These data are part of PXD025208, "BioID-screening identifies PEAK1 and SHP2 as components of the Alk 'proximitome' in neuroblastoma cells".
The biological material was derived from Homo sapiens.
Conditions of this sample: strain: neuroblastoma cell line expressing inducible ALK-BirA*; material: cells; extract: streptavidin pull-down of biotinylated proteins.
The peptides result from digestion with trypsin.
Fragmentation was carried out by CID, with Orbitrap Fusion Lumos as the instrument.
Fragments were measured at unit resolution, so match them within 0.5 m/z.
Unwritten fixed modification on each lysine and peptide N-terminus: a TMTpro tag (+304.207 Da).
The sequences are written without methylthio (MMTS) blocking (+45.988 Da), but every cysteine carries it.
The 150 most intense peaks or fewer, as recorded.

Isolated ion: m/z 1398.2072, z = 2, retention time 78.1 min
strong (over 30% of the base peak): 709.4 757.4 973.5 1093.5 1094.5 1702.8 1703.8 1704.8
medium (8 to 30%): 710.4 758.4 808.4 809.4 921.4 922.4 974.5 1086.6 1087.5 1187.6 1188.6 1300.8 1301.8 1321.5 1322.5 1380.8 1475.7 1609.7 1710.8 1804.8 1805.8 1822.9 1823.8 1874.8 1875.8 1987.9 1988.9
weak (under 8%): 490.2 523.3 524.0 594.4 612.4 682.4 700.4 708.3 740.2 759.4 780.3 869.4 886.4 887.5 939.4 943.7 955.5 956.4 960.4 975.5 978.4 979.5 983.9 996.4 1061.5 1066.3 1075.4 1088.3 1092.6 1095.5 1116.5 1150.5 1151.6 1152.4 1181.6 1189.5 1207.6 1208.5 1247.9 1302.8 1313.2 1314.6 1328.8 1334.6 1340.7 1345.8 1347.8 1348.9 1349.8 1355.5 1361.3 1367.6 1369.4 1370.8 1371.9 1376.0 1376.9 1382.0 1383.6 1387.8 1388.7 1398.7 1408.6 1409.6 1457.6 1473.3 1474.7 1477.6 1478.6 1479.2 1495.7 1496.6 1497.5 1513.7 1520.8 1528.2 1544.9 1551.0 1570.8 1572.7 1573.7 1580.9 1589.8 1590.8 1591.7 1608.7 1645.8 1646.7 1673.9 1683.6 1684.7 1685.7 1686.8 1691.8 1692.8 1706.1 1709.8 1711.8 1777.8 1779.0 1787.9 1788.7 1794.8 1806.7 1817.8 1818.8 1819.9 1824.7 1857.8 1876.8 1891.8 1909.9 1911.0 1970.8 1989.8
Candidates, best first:
#1 SMADVLGDGGNSSLTISEGPIVSER, 99%
Mods: only the fixed ones; Mass error: +0.7 ppm; Bond coverage: 19 of 24; From protein: Protein ELYS (AHCTF1, Q8WYP5); Position in protein: 1452-1476
Peak labels: {"490.2": "y4", "700.4": "y6 +PI", "757.4": "y7 +G", "886.4": "y8 +E", "973.5": "y9 +S", "1086.6": "y10 +I", "1187.6": "y11 +T", "1300.8": "y12 +L", "1387.8": "y13 +S", "1474.7": "y14 +S", "1645.8": "y16 +GN", "1702.8": "y17 +G", "1817.8": "y18 +D", "1874.8": "y19 +G", "1987.9": "y20 +L", "523.3": "b2 +SM", "594.4": "b3 +A", "709.4": "b4 +D", "808.4": "b5 +V", "921.4": "b6 +L", "978.4": "b7 +G", "1093.5": "b8 +D", "1207.6": "b10 +GG", "1321.5": "b11 +N", "1408.6": "b12 +S", "1495.7": "b13 +S", "1608.7": "b14 +L", "1709.8": "b15 +T", "1822.9": "b16 +I", "1909.9": "b17 +S", "682.4": "y6-18", "869.4": "y8-17", "955.5": "y9-18", "1457.6": "y14-17", "1857.8": "y19-17", "1477.6": "b13-18", "1478.6": "b13-17", "1590.8": "b14-18", "1591.7": "b14-17", "1691.8": "b15-18", "1692.8": "b15-17", "1804.8": "b16-18", "1805.8": "b16-17", "1891.8": "b17-18", "780.3": "a5", "710.4": "b4 isotope", "758.4": "y7 isotope", "887.5": "y8 isotope", "922.4": "b6 isotope", "974.5": "y9 isotope", "1087.5": "y10 isotope", "1094.5": "b8 isotope", "1188.6": "y11 isotope", "1208.5": "b10 isotope", "1322.5": "b11 isotope", "1409.6": "b12 isotope", "1496.6": "b13 isotope", "1646.7": "y16 isotope", "1806.7": "b16-17 isotope", "1818.8": "y18 isotope"}